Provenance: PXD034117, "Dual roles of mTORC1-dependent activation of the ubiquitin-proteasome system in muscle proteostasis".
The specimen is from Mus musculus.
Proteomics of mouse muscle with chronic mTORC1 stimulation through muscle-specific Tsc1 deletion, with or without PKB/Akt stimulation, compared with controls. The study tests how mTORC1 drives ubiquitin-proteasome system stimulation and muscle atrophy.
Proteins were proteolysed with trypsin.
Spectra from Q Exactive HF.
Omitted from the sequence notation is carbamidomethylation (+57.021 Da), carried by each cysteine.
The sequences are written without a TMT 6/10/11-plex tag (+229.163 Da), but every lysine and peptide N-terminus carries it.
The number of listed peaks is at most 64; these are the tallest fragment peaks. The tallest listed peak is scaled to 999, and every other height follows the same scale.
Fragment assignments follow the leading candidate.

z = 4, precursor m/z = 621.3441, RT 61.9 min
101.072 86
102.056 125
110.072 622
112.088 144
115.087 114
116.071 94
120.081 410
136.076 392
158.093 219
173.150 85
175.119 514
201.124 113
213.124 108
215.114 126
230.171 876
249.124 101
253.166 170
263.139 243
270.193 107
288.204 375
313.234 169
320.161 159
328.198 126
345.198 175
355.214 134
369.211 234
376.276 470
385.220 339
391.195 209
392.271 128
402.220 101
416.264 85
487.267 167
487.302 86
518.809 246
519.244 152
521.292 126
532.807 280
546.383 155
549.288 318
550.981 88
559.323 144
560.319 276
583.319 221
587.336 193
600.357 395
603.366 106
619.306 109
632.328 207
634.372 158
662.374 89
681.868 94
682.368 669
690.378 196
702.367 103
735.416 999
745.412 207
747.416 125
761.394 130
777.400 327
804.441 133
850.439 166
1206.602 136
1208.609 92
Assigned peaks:
mz,ion
112.088,imm R-NH3
120.081,imm F
158.093,y1-NH3
175.119,y1
215.114,y2-NH3
230.171,tag ion
320.161,internal TFA
328.198,y3-NH3
345.198,b1
385.220,internal DLR
391.195,internal TFAA
402.220,b2
416.264,y4
487.302,y5
521.292,a3
549.288,b3
559.323,b6-NH3(2+)
560.319,y10(2+)
583.319,b11(3+)
587.336,internal DKN
634.372,y6
662.374,b4
682.368,b8(2+)
702.367,internal DKND
735.416,y7
777.400,b5
850.439,y8
Peptide: DGFIDKNDLRDTFAALGR, almost certain, 99%
Explained intensity: 52% | Source protein: Myosin regulatory light chain 2, ventricular/cardiac muscle isoform (Myl2, P51667) | Protein's organism: Mus musculus | Residues whose order the peaks leave open: K6-D8, L9-R10, A15-G17